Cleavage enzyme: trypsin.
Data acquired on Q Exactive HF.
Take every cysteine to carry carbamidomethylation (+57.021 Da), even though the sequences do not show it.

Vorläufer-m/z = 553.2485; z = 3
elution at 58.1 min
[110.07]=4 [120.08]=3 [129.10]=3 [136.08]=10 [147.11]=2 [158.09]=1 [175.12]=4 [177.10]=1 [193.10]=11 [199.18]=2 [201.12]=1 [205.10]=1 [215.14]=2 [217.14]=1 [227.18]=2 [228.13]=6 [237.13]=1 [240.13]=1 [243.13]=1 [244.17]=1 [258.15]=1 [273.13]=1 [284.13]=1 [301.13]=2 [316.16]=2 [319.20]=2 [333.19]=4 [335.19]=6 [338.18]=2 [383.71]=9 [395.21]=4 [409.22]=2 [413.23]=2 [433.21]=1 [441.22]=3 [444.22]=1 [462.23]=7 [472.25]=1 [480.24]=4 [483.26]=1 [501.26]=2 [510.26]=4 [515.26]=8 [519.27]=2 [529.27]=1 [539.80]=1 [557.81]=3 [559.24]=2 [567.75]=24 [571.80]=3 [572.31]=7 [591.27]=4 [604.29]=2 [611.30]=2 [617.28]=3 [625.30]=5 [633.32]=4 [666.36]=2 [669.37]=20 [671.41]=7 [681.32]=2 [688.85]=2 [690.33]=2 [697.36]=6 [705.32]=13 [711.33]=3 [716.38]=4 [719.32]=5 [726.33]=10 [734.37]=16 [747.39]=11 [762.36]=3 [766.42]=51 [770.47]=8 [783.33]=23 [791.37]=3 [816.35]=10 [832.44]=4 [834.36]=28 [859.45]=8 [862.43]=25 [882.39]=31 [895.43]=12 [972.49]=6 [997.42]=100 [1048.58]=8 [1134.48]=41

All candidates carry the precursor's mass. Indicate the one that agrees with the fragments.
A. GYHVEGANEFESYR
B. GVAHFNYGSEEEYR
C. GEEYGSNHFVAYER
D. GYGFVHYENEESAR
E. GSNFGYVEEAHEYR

D, namely GYGFVHYENEESAR. Looking at matched b and y ions, we get 3 for A, 3 for B, 1 for C, 11 for D and 3 for E.

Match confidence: 99%
What each peak is: {"y1": 175.12, "y3": 333.19, "y4": 462.23, "y5": 591.27, "y6": 705.32, "y7": 834.36, "y8": 997.42, "y9": 1134.48, "y9 2+": 567.75, "y10 2+": 617.28, "y12 2+": 719.32, "y1-NH3": 158.09, "y3-NH3": 316.16, "y4-H2O": 444.22, "y7-H2O": 816.35, "y9-NH3 2+": 559.24, "a2": 193.10, "VH internal": 237.13, "HY-CO internal": 273.13, "HY internal": 301.13, "GFVH internal": 441.22, "H immonium": 110.07, "F immonium": 120.08, "Y immonium": 136.08}